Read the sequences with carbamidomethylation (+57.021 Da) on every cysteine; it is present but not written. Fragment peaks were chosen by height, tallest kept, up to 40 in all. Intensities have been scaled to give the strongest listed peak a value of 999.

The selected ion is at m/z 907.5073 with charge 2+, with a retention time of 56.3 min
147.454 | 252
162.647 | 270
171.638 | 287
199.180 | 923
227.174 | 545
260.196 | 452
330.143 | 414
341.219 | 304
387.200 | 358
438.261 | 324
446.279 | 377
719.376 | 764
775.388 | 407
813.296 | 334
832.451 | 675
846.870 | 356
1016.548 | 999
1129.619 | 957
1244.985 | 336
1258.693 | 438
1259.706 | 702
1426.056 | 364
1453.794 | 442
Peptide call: IINSQLEAILGSEWIK [very likely, 90%]
Molecular formula: C83H136N20O25; Intensity explained: 43%; Backbone bonds with an ion: 7 of 15; Organism: Saccharomyces cerevisiae; Observed mass: 1813.000 Da; Order taken from the database: S4-Q5, L6-I9, G11-E13, I15-K16
Peak labels: [(260.196, "y2"), (446.279, "y3"), (719.376, "y6"), (832.451, "y7"), (1258.693, "y11"), (227.174, "b2"), (341.219, "b3"), (199.180, "a2"), (330.143, "int(NSQ)")]

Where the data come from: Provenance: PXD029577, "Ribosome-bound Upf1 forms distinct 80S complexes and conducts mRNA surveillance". Sample species: Saccharomyces cerevisiae. Sample details: method: Orbitrap Fusion Lumos, C-terminal FLAG tag dataset. Digestion of the proteins employed trypsin.